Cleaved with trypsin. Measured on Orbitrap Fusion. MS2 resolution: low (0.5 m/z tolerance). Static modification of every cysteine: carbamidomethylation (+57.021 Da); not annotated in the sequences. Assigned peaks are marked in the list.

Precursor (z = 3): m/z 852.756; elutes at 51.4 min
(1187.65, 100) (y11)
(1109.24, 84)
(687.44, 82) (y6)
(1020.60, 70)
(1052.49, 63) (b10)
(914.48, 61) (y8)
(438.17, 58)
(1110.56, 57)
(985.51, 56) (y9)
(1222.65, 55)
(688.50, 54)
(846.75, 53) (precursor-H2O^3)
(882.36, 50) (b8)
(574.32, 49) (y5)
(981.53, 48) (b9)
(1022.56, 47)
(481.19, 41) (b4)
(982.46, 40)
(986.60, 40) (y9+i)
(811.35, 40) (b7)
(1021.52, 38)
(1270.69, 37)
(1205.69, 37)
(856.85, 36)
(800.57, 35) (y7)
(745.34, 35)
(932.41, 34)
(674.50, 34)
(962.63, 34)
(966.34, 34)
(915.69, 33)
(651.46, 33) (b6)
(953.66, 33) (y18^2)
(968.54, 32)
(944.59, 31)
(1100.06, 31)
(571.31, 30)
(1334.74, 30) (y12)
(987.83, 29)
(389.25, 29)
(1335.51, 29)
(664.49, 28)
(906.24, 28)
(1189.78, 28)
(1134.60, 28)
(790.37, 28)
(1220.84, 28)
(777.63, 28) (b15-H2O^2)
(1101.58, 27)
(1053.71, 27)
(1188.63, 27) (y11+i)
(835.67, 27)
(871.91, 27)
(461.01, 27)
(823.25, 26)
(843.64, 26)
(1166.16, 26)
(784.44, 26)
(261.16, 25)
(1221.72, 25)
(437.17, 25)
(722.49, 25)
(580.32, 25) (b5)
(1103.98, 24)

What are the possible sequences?
IDDHVACAVAGIM(+15.99)SDANILINTAR (99%)

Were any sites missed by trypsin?
No, none.

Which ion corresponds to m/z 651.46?
Peak at m/z 651.46, assigned b6: the first 6 residues (IDDHVA), charge 1+.